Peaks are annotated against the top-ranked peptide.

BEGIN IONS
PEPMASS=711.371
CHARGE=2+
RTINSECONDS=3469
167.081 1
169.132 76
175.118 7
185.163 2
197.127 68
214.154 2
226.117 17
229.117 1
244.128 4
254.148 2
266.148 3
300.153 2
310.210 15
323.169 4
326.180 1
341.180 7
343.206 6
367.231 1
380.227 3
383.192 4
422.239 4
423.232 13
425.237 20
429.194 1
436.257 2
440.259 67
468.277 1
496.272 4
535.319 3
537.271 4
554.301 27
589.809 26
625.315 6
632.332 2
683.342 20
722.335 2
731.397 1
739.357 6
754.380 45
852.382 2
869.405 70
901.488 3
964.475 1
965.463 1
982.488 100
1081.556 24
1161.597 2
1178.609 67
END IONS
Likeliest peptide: none found

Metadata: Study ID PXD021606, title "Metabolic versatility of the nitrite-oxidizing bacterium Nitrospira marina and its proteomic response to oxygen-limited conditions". The sample is from Nitrospira marina Nb-295. Digestion: trypsin. The instrument was Q Exactive.